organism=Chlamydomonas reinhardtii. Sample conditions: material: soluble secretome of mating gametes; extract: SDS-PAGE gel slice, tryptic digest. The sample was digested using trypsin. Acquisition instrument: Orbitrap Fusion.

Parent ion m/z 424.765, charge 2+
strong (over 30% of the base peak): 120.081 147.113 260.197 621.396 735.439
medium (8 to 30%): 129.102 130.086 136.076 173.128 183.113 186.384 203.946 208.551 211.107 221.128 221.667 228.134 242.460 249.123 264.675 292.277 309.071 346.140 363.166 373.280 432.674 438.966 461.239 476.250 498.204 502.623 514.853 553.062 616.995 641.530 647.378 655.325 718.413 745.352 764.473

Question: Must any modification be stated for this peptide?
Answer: Modifications to report: none.

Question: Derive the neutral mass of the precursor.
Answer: By the relation M = (m/z − 1.00728) × 2, M is 847.515 Da.

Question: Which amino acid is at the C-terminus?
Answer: K = lysine.

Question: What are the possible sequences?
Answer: LNTFILK, very high

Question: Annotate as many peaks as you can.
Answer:
120.08,imm. F
735.44,y6
621.40,y5
260.20,y2
147.11,y1
129.10,y1-18
476.25,b4
718.41,y6-17
221.13,int. TF-28
363.17,int. NTF
130.09,y1-17
211.11,b2-17
249.12,int. TF
228.13,b2
373.28,y3

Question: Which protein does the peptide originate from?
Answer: eIF5Bbm (EIF5Bbp, D5LAU2), residues 135 to 141; number of other genes with the same peptide: 1.

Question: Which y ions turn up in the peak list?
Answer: y1, y2, y3, y5 and y6.

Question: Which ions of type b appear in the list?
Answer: b2 and b4.